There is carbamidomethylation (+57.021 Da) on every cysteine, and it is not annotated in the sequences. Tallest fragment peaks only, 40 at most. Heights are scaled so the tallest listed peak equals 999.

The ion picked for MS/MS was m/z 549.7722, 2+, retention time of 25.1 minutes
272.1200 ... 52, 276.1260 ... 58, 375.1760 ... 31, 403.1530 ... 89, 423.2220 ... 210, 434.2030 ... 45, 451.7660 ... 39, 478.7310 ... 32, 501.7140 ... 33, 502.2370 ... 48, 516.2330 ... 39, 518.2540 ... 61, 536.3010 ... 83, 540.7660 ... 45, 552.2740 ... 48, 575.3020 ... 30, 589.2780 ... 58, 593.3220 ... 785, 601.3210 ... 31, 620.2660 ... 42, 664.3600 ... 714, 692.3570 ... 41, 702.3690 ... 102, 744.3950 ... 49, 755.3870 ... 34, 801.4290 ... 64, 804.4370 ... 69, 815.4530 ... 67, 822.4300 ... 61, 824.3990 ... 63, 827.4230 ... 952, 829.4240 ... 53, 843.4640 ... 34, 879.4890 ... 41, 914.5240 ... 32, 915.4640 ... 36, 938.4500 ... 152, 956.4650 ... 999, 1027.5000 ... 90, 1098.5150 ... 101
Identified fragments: y3 at 423.22; y4 at 536.30; y5 at 593.32; y6 at 664.36; y7 at 827.42; y8 at 956.47; y8^2+ at 478.73; y9 at 1027.50; b3 at 272.12; y8-H2O at 938.45; precursor-H2O^2+ at 540.77
Best match: AAEYAGLFEK
Probability correct: 99%
Mods: none; Chemical formula: C51H75N11O16; Theoretical neutral mass: 1097.5393 Da; Precursor error: -8.6 ppm; Cleavages seen: 7 of 9; Protein: Uncharacterized protein (PDIGIT_LOCUS6694, A0A9W4UCF4); Organism: Periconia digitata; Measured neutral mass: 1097.530 Da

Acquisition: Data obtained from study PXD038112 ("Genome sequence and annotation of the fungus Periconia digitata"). The sample derives from Periconia digitata. Conditions of this sample: strain: Y3 (CNCM I-4278); material: mycelium. Peptides were generated by digestion with trypsin. The peptides were measured on timsTOF Pro.